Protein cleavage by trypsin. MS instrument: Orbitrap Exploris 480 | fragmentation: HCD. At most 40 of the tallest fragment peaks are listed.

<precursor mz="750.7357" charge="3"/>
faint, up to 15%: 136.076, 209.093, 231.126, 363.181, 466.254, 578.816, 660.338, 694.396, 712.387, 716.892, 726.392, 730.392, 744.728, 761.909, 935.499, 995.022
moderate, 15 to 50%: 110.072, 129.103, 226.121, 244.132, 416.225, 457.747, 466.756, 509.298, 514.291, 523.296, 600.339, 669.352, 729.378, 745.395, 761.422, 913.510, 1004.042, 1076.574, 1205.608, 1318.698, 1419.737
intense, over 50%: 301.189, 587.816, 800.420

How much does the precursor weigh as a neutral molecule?
Multiplying (m/z − 1.00728) by 3 gives a neutral mass of 2249.185 Da.

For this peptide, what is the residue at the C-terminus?
Lysine, K.

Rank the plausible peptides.
1. DKHTVLHTLEYLAEALDGPK: 0.99

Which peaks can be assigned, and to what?
301.189 → y3 +GPK
600.339 → y6 +ALD
729.378 → y7 +E
800.420 → y8 +A
913.510 → y9 +L
1076.574 → y10 +Y
1205.608 → y11 +E
1318.698 → y12 +L
1419.737 → y13 +T
935.499 → y17²⁺
1004.042 → y18²⁺ +H
244.132 → b2 +DK
694.396 → b6
416.225 → b7²⁺ +H
466.756 → b8²⁺ +T
523.296 → b9²⁺ +L
587.816 → b10²⁺ +E
669.352 → b11²⁺ +Y
761.422 → b13²⁺ +LA
129.103 → y1-H2O
226.121 → b2-H2O
363.181 → b3-H2O
457.747 → b8-H2O²⁺
514.291 → b9-H2O²⁺
578.816 → b10-H2O²⁺
660.338 → b11-H2O²⁺
716.892 → b12-H2O²⁺
995.022 → b18-H2O²⁺
744.728 → prec-H2O³⁺
110.072 → imm H
136.076 → imm Y

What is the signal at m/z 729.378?
Identity of m/z 729.378: y7 - the last 7 residues (EALDGPK), charge 1+.

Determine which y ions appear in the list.
y3, y6, y7, y8, y9, y10, y11, y12, y13, y17 and y18.